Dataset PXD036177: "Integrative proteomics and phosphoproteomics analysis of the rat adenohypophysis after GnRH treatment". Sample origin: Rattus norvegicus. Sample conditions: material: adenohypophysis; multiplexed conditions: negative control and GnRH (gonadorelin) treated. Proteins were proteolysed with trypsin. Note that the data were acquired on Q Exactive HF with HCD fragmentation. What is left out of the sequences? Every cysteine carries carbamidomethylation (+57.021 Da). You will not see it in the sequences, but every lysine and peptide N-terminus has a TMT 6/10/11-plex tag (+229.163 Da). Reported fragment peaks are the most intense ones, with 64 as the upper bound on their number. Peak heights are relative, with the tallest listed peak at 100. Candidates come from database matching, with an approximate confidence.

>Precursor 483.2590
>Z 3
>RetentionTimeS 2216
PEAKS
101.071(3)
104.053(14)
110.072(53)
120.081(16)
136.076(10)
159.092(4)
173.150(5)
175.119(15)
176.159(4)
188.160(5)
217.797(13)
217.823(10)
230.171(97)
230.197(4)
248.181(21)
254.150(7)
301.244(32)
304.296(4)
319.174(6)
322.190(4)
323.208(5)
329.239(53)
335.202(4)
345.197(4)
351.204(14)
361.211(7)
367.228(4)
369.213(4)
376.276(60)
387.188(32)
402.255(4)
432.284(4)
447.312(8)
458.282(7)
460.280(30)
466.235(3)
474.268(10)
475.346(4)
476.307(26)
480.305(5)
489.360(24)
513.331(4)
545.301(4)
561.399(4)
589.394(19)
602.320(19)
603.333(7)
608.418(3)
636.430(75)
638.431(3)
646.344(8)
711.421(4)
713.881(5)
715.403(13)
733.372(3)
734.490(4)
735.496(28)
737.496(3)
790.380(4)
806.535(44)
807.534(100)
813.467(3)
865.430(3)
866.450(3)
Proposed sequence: MVPTGMGAGLER - almost certain, 99%
Precursor mass error: +1.8 ppm
Backbone bonds with an ion: 8 of 11
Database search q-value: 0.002
Protein match: Heterogeneous nuclear ribonucleoprotein M (Hnrnpm, Q62826)
Protein positions: 492-503
Neutral mass: 1446.755 Da
Order not shown by the fragments: P3-T4, G9-E11
Fragment assignments: 104.053: imm M, 175.119: y1, 230.171: cleaved tag, 361.211: b1, 387.188: y8-NH3++, 432.284: a2, 460.280: b2, 474.268: y4, 545.301: y5, 602.320: y6, 715.403: b5, 733.372: y7, 790.380: y8